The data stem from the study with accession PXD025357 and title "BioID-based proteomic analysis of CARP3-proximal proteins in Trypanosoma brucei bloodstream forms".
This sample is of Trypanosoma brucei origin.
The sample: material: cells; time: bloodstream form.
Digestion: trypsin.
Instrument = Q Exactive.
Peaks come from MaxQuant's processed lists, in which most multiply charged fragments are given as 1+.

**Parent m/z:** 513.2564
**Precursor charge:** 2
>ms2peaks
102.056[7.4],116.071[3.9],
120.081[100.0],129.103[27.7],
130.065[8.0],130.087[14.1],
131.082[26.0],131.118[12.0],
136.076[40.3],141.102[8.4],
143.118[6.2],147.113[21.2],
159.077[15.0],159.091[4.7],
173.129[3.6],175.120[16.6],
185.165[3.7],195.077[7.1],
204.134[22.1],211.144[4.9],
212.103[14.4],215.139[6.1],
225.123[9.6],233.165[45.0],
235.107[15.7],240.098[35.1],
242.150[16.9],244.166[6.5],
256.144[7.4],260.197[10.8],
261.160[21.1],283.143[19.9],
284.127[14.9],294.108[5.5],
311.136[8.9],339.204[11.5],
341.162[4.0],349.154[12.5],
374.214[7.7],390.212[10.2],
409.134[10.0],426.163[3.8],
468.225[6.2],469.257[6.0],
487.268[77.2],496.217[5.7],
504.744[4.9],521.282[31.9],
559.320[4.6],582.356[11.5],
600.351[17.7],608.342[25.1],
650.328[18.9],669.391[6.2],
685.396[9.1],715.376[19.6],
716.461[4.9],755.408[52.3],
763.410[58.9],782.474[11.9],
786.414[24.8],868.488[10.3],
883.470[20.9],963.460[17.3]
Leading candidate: (fo)-NPADLPWGK
Confidence: likely
Interpreted peaks:
y1-H2O: 129.10
y1-NH3: 130.09
y1: 147.11
immonium W: 159.09
y2: 204.13
a2: 212.10
b2: 240.10
a3: 283.14
internal PAD: 284.13
b3-NH3: 294.11
b3: 311.14
internal PWG: 341.16
y3: 390.21
b4-NH3: 409.13
b4: 426.16
y4-H2O: 469.26
y4: 487.27
precursor-NH3²⁺: 504.74
y5: 600.35
y6: 715.38
y7: 786.41
y8: 883.47